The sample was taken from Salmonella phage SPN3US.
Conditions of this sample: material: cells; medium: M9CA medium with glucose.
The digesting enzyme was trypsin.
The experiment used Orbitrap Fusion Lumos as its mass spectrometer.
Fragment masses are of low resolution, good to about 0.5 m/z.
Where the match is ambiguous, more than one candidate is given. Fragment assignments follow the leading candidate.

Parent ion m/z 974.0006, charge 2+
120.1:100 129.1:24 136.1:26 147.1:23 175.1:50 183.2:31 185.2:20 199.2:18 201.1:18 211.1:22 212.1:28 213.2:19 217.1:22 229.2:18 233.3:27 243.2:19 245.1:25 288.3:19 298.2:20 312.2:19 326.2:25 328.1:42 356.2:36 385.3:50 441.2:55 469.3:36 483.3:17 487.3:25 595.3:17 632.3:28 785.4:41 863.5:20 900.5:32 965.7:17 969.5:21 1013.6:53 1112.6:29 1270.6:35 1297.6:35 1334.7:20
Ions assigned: 175.1 (y1), 288.3 (y2), 385.3 (y3), 785.4 (y7), 900.5 (y8), 1013.6 (y9), 1112.6 (y10), 1297.6 (y12), 487.3 (b4), 356.2 (b3-H2O), 469.3 (b4-H2O), 632.3 (b5-H2O), 199.2 (a2), 120.1 (immonium F), 136.1 (immonium Y)
Hits:
1. EPFLYGQVLDNTGQPIR - high, 99%
Calculated mass: 1945.9898 Da
Precursor error: -1.6 ppm
Matched intensity: 49%
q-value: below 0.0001
Observed mass: 1945.987 Da
Residues the ladder does not order: E1-L4, G6-Q7, N11-Q14